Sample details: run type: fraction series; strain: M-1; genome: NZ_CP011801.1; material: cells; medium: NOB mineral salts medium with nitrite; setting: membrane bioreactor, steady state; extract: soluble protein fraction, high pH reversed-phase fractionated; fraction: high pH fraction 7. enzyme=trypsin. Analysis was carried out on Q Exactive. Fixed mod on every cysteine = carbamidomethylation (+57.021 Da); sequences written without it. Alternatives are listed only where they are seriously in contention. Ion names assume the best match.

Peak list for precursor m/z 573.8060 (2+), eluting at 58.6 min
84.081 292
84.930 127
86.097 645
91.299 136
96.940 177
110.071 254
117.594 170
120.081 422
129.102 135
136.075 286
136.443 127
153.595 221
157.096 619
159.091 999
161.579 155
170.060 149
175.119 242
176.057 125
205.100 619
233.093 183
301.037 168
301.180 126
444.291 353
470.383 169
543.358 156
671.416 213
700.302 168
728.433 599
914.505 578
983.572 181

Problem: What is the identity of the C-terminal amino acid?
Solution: Arginine [R].

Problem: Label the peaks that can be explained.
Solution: 175.119 y1 +R, 444.291 y4 +GVI, 543.358 y5 +V, 671.416 y6 +Q, 728.433 y7 +G, 914.505 y8 +W, 233.093 b2 +TM, 205.100 a2, 129.102 int. VG-CO, 157.096 int. VG, 86.097 immonium L/I, 159.091 immonium W

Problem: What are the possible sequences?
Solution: TMWGQVGVIR
Estimated probability: 99%

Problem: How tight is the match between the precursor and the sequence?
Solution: The error is -3.6 ppm, given a calculated m/z of 573.8081.

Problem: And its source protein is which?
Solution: L-aspartate oxidase (nadB, A0A0K2GI08), residues 442 to 451.

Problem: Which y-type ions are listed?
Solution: y1, y4, y5, y6, y7 and y8.